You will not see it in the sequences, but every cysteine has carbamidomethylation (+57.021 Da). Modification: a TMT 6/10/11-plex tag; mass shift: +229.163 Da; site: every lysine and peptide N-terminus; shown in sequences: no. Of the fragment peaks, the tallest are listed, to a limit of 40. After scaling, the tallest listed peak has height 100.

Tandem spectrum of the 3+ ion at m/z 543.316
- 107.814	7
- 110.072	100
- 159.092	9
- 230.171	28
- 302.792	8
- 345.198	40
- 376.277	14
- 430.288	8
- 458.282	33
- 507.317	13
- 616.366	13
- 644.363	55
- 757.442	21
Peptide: DIWIHNIMK, 0.99
Formula: C70[13C]8H124N16[15N]2O17S | Calculated mass: 1626.9322 Da | Matched intensity: 96% | Precursor neutral mass: 1626.926 Da
Interpreted peaks:
ion	m/z
Imm-H	110.072
Imm-W	159.092
intact tag	230.171
b(1)	345.198
y(1)	376.277
a(2)	430.288
b(2)	458.282
y(2)	507.317
a(3)	616.366
b(3)	644.363
b(4)	757.442

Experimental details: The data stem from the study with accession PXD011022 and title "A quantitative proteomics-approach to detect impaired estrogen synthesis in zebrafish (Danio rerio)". The specimen is from Danio rerio. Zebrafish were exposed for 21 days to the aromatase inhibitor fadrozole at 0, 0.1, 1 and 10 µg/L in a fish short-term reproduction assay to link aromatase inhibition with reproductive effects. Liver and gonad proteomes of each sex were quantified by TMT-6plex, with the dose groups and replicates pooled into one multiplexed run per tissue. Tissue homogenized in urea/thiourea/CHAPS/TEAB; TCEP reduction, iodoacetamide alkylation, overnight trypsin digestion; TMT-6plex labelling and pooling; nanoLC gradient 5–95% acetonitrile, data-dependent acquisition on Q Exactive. Recorded for this sample: material: testis; time: 21 days exposure. The sample was digested using trypsin. The mass spectrometer used for acquisition was Q Exactive.